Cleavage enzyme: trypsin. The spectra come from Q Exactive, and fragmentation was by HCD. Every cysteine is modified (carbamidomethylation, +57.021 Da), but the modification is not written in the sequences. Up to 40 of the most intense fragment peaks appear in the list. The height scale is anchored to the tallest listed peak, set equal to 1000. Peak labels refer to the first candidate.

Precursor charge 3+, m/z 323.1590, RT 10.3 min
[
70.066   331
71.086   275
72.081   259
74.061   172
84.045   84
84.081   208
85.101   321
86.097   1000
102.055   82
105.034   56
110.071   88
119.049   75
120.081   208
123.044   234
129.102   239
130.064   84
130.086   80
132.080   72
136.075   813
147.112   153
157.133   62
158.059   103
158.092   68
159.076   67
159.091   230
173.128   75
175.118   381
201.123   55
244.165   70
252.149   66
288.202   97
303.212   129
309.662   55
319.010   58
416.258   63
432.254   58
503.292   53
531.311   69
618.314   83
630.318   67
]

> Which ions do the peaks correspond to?
175.118 [y1] | 303.212 [y2] | 432.254 [y3] | 503.292 [y4] | 252.149 [y4++] | 618.314 [y5] | 309.662 [y5++] | 158.092 [y1-NH3] | 84.045 [imm(E-H2O)] | 84.081 [imm(K-NH3)] | 102.055 [imm(E)] | 136.075 [imm(Y)] | 159.091 [imm(W)]

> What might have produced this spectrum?
YWDAEKR
Assignment confidence: high, 99%

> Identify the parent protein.
Aspartate aminotransferase, cytoplasmic (GOT1, P17174), residues 161 to 167.

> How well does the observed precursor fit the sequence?
The deviation from the calculated m/z of 323.1593 is -0.8 ppm.